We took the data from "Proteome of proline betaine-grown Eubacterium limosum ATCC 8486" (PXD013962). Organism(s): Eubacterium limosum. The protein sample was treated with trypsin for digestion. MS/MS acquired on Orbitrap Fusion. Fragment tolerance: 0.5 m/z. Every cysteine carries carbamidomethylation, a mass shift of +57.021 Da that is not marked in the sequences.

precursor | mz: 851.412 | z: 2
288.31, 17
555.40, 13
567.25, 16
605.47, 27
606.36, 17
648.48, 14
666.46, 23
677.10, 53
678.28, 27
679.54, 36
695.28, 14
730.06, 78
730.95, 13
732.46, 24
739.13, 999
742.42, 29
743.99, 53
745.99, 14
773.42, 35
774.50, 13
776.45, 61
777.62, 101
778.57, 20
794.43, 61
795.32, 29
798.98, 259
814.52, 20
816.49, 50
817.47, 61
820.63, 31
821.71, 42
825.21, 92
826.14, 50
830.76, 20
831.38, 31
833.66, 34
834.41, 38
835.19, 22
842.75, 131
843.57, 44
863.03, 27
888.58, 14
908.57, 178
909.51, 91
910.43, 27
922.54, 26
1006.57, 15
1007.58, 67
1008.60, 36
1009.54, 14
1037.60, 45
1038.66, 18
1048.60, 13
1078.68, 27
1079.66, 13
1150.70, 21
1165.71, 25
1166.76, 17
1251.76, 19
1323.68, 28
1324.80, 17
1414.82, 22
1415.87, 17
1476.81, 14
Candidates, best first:
#1 NTYGTSAVPLMFTGDK | very likely
Modifications: none
Explained intensity: 25%
Backbone bonds with an ion: 6 of 15
Order taken from the database: N1-T2, G4-T5, P9-K16
Ion assignments: 908.57 is y8 | 1007.58 is y9 | 1078.68 is y10 | 1165.71 is y11 | 1323.68 is y13 | 743.99 is y14^2 | 776.45 is b8-H2O | 777.62 is b8-NH3 | 842.75 is parent-H2O^2 | 778.57 is b8-NH3 M+1 | 909.51 is y8 M+1 | 1008.60 is y9 M+1 | 1079.66 is y10 M+1 | 1166.76 is y11 M+1 | 1324.80 is y13 M+1